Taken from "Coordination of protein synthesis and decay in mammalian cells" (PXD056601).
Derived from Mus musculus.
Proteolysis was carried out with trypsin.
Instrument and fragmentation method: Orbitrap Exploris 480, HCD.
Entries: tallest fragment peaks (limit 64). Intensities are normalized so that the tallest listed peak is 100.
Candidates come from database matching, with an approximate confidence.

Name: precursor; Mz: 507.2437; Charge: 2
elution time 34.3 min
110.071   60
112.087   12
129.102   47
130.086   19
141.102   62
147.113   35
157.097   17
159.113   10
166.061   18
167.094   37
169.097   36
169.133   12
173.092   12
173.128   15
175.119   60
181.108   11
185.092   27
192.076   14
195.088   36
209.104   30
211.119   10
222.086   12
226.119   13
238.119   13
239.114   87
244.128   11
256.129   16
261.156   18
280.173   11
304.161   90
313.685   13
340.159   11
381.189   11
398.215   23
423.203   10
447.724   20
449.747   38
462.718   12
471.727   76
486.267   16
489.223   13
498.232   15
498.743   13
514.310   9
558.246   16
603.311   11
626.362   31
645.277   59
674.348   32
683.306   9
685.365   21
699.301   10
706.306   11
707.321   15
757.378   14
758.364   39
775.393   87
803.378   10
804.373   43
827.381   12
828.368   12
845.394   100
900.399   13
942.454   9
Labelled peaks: [(147.113, "y(1)+"), (261.156, "y(2)+"), (398.215, "y(3)+"), (558.246, "y(4)+"), (645.277, "y(5)+"), (758.364, "y(6)+"), (845.394, "y(7)+"), (423.203, "y(7)++"), (942.454, "y(8)+"), (471.727, "y(8)++"), (169.097, "b(2)+"), (256.129, "b(3)+"), (129.102, "y(1)-H2O+"), (130.086, "y(1)-NH3+"), (244.128, "y(2)-NH3+"), (381.189, "y(3)-NH3+"), (827.381, "y(7)-H2O+"), (828.368, "y(7)-NH3+"), (462.718, "y(8)-H2O++"), (238.119, "b(3)-H2O+"), (141.102, "a(2)+"), (110.071, "imm(H)")]
Assignment: APSLSC(cam)HNK, 99%
Calculated mass: 1012.4760 Da; Mass error: -3.1 ppm; Intensity explained: 41%; Bond coverage: 8 of 8; Protein match: tRNA methyltransferase 10 homolog C (Trmt10c, Q3UFY8); Precursor neutral mass: 1012.473 Da; Order not fixed by the main ion series: none
Looks chimeric with: THTAAIDER/2 at m/z 507.25, with y(1)+ 175.119, b(2)+ 239.114, y(2)+ 304.161, b(3)+ 340.159, y(5)+ 603.311, y(6)+ 674.348, y(7)+ 775.393